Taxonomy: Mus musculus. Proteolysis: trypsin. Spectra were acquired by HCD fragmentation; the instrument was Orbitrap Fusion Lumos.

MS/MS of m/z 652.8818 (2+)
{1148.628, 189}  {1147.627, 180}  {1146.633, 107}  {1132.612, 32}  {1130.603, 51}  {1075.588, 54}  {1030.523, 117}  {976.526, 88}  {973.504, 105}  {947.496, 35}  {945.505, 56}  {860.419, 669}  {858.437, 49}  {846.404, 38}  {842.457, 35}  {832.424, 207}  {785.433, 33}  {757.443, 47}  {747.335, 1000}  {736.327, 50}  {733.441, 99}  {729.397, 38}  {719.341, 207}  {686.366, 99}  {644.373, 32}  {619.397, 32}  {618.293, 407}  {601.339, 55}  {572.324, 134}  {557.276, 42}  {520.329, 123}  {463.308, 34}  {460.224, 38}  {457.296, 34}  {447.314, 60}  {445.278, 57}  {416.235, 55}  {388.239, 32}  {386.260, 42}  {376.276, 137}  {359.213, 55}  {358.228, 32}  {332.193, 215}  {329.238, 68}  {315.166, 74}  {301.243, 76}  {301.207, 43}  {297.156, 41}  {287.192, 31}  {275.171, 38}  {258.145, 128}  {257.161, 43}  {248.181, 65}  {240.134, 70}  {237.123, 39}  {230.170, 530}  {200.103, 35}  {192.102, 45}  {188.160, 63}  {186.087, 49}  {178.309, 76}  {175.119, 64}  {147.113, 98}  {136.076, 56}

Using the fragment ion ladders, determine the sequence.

Given a precursor m/z of 652.8818 and a charge of 2+, the neutral mass equals 1303.749 Da.

y series, C-terminal residue first, counted from water plus a proton (19.018):
y1 376.276: +357.258 = K(+229.16)
y2 463.308: +87.032 = S
y3 520.329: +57.021 = G
y4 619.397: +99.068 = V
y5 733.441: +114.044 = N
y 976.526: +243.085 = a gap that could be D + Q, or E + N, or G + W
The whole peptide (MH+) lies 328.23 above the last y ion, matching V with the terminal +229.16

The b series goes from the N-terminus, and its starting value is a proton (1.007):
b1 329.238: +328.231 = V with the terminal +229.16
b2 386.260: +57.022 = G
b3 457.296: +71.036 = A
b4 572.324: +115.028 = D
b5 686.366: +114.042 = N
b6 785.433: +99.067 = V
b7 842.457: +57.024 = G
From: last b ion; to: whole peptide (MH+ - H2O); difference: 444.29 = a gap that could be K(+229.16) + S

The peptide in the match is [TMT6plex]-VGADNVGSK[TMT6plex], at 1303.750 Da by calculation.

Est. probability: 0.99
Ions assigned: 376.276 is y1 | 463.308 is y2 | 520.329 is y3 | 619.397 is y4 | 733.441 is y5 | 976.526 is y8 | 329.238 is b1 | 386.260 is b2 | 457.296 is b3 | 572.324 is b4 | 686.366 is b5 | 785.433 is b6 | 842.457 is b7 | 301.243 is a1 | 757.443 is a6 | 644.373 is p-NH3++ | 230.170 is cleaved tag